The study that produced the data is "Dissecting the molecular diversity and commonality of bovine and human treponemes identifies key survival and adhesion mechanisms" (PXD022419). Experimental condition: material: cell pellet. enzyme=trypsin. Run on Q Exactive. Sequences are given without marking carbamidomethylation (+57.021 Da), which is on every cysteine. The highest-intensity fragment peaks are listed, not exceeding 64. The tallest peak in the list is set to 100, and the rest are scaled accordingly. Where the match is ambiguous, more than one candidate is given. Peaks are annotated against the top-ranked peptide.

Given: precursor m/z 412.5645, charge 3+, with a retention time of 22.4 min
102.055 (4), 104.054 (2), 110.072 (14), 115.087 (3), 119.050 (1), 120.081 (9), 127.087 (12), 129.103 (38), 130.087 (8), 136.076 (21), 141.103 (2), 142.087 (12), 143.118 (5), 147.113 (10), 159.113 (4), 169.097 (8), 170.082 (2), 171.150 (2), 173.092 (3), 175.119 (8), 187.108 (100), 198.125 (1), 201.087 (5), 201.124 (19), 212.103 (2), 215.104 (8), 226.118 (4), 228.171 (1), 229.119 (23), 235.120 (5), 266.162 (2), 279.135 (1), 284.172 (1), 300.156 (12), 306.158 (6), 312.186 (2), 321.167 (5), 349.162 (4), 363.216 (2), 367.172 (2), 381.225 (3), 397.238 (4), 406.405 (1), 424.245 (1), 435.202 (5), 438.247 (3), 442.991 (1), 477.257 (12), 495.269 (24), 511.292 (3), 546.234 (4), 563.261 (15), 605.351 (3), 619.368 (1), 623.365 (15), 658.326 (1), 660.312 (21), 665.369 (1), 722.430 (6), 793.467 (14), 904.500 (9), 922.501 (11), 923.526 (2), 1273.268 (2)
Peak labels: y1+ (147.113), y2+ (284.172), y3+ (381.225), y4+ (438.247), y5+ (495.269), y6+ (623.365), y6++ (312.186), y7+ (722.430), y8+ (793.467), y8++ (397.238), y9+ (922.501), y10++ (511.292), b2+ (215.104), y1-H2O+ (129.103), y1-NH3+ (130.087), y2-H2O+ (266.162), y3-H2O+ (363.216), y9-H2O+ (904.500), a2+ (187.108), EA-CO internal (173.092), EA internal (201.087), VE-CO internal (201.124), GGP internal (212.103), VK internal (228.171), VE internal (229.119), PH internal (235.120), VEA internal (300.156), GGPH internal (349.162), imm. E (102.055), imm. H (110.072)
Candidate peptides:
- DVVEAVKGGPHK (99%)
Mods: none
Theoretical neutral mass: 1234.6670 Da
Precursor mass error: +3.8 ppm
Matched intensity: 66%
Backbone bonds with an ion: 10 of 11
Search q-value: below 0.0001
Protein match: Triosephosphate isomerase (tpiA, A0A0B7GU76)
Order not fixed by the main ion series: D1-V2